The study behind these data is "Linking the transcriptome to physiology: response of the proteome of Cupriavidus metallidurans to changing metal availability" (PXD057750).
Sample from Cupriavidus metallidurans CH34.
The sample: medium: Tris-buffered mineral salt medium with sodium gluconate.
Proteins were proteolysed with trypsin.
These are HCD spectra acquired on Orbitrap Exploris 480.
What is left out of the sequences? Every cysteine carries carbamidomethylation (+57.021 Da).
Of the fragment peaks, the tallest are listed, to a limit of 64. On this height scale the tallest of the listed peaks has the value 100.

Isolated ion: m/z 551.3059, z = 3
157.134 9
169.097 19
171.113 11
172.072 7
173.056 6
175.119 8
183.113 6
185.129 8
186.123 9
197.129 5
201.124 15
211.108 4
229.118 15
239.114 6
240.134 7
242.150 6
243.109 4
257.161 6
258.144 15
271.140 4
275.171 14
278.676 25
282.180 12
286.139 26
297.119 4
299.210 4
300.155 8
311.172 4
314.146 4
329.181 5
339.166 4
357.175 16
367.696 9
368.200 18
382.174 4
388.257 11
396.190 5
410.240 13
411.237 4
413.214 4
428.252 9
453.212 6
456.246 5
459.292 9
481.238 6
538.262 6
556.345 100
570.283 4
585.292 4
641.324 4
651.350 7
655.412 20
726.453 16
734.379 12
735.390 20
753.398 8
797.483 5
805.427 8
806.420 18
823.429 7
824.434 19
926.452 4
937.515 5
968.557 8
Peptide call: GDLAVEVGNAAVPALQK
Assignment confidence: 99%
Other contenders: none
Modifications: none | Elemental formula: C72H122N20O24 | Error: +1.1 ppm | Share of listed intensity explained: 66% | Bond coverage: 13 of 16 | Protein: Pyruvate kinase (pykA1, Q1LR38) | Position in protein: 249-265 | Organism: Cupriavidus metallidurans
Labelled peaks: 275.171 is y2, 388.257 is y3, 459.292 is y4, 556.345 is y5, 278.676 is y5^2, 655.412 is y6, 726.453 is y7, 797.483 is y8, 968.557 is y10, 173.056 is b2, 286.139 is b3, 357.175 is b4, 456.246 is b5, 585.292 is b6, 926.452 is b10, 257.161 is y2-H2O, 339.166 is b4-H2O, 258.144 is a3, 329.181 is a4, 428.252 is a5, 157.134 is int. LA-CO, 169.097 is int. PA, 171.113 is int. AV, 172.072 is int. GN, 185.129 is int. LA, 197.129 is int. VP, 201.124 is int. DL-CO, 229.118 is int. DL, 242.150 is int. LQ, 243.109 is int. GNA, 271.140 is int. VGN, 282.180 is int. PAL, 300.155 is int. DLA, 314.146 is int. GNAA, 410.240 is int. PALQ